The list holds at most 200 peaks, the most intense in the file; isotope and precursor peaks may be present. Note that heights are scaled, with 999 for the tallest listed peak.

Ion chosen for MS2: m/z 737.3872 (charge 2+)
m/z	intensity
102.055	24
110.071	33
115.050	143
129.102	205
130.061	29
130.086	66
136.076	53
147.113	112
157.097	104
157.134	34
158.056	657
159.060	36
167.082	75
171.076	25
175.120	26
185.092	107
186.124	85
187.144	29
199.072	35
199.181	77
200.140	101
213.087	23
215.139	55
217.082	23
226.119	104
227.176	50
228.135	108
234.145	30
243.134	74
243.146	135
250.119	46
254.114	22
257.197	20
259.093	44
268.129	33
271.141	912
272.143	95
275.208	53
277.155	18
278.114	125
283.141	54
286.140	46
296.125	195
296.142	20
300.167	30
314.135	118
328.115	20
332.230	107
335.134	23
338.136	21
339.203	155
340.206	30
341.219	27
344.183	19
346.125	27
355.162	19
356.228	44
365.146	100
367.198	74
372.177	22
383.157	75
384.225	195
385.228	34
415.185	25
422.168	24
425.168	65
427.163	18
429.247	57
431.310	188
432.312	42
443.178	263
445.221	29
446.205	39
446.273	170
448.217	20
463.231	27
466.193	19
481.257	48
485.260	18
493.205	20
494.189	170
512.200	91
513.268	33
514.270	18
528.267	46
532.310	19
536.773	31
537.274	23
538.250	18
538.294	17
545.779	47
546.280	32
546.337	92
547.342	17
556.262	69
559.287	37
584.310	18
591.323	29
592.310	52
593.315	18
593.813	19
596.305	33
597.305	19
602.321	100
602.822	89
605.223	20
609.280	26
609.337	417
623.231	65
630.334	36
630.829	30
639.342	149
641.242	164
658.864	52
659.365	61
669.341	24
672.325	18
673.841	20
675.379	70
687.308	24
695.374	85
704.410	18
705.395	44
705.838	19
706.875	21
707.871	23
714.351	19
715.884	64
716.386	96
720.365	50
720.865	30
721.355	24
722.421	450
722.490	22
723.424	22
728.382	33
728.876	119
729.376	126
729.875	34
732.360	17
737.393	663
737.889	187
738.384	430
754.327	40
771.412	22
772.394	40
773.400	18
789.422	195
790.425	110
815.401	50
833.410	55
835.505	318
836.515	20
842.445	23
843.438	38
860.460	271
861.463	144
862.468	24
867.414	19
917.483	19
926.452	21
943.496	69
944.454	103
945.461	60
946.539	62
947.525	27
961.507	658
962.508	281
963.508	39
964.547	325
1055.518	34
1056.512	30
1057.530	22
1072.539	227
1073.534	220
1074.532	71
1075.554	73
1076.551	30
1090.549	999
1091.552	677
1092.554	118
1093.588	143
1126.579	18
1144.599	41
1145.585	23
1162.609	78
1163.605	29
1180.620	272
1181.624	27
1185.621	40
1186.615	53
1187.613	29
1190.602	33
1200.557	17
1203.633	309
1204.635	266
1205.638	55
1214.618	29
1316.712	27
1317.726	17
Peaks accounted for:
147.113 → y1
275.208 → y2
431.310 → y3
546.337 → y4
675.379 → y5
789.422 → y6
860.460 → y7
961.507 → y8
481.257 → y8++
1090.549 → y9
545.779 → y9++
1203.633 → y10
602.321 → y10++
1316.712 → y11
658.864 → y11++
129.102 → y1-H2O
130.086 → y1-NH3
257.197 → y2-H2O
771.412 → y6-H2O
772.394 → y6-NH3
842.445 → y7-H2O
843.438 → y7-NH3
943.496 → y8-H2O
1072.539 → y9-H2O
536.773 → y9-H2O++
1185.621 → y10-H2O
1186.615 → y10-NH3
593.813 → y10-NH3++
243.134 → a2
728.382 → precursor-H2O++
728.876 → precursor-NH3++
344.183 → internal IET
102.055 → immonium E
432.312 → y3 M+1
537.274 → y9-H2O++ M+1
546.280 → y9++ M+1
547.342 → y4 M+1
602.822 → y10++ M+1
659.365 → y11++ M+1
729.376 → precursor-NH3++ M+1
729.875 → precursor-NH3++ M+2
773.400 → y6-NH3 M+1
790.425 → y6 M+1
861.463 → y7 M+1
862.468 → y7 M+2
962.508 → y8 M+1
963.508 → y8 M+2
1073.534 → y9-H2O M+1
1074.532 → y9-H2O M+2
1091.552 → y9 M+1
1092.554 → y9 M+2
1187.613 → y10-NH3 M+1
1204.635 → y10 M+1
1205.638 → y10 M+2
1317.726 → y11 M+1
Putative IDs:
1) [Acetyl]-N[Deamidated]LIETANEDRKK - 85%
2) [Acetyl]-NLIETANEDRKK with an M+1 precursor - 5%
Deamidation and a 13C precursor both add about 1 Da.
Elemental formula: C61H104N18O24; Monoisotopic mass: 1472.7471 Da; Precursor error: +8.7 ppm; Backbone bonds with an ion: 11 of 11; Precursor neutral mass: 1472.760 Da; Order not fixed by the main ion series: none

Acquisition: The sample analysed here came from Borreliella burgdorferi. Experimental condition: run type: fraction series; strain: B31-5A4; extract: total proteome, high pH reversed-phase fractionation; fraction: fraction 8.